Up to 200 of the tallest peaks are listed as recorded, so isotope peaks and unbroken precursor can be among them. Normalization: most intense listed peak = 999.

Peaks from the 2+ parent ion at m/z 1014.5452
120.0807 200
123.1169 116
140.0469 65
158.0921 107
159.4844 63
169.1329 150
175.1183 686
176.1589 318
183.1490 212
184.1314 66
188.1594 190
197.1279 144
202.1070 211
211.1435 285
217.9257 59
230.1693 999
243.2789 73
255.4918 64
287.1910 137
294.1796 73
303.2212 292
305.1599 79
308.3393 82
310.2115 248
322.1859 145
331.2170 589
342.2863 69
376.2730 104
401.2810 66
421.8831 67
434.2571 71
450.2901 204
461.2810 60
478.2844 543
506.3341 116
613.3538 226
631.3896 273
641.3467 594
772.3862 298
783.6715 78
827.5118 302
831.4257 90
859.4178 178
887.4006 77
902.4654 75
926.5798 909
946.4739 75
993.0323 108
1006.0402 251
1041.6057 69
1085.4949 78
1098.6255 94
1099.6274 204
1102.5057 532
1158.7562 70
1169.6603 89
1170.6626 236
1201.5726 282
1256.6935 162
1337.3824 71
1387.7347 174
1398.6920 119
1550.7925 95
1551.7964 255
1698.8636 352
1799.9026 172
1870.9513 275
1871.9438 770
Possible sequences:
1. (tmt)-TFYMSAGDVPVPIVFR	confident, 99%
Theoretical neutral mass: 2027.0753 Da
Intensity explained: 65%
Cleavages seen: 12 of 15
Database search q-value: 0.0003
Neutral mass: 2027.076 Da
Fragment ions: 230.1693 is tag ion, 926.5798 is y(8), 175.1183 is y(1), 641.3467 is b(3), 331.2170 is b(1), 478.2844 is b(2), 1102.5057 is b(8), 827.5118 is y(7), 772.3862 is b(4), 303.2212 is a(1), 211.1435 is internal PI, 1201.5726 is b(9), 631.3896 is y(5), 310.2115 is internal VPI, 613.3538 is a(3), 183.1490 is internal PI-CO, 450.2901 is a(2), 120.0807 is imm(F), 859.4178 is b(5), 1387.7347 is y(13), 1256.6935 is y(12), 169.1329 is internal VP-CO, 322.1859 is y(2), 197.1279 is internal VP, 506.3341 is internal PVPIV, 158.0921 is y(1)-NH3, 1550.7925 is y(14), 1098.6255 is y(10), 831.4257 is a(5), 1169.6603 is y(11), 305.1599 is y(2)-NH3, 294.1796 is internal PVP, 1041.6057 is y(9)

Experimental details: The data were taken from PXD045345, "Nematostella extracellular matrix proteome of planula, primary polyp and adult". The sample derives from Nematostella vectensis. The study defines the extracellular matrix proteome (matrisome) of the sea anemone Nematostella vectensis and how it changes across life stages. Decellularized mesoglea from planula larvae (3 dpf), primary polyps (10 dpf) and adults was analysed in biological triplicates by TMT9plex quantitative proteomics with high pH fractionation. The sample: material: decellularized mesoglea (extracellular matrix). Enzyme used for proteolysis: trypsin. Measurements were performed with Q Exactive as the instrument.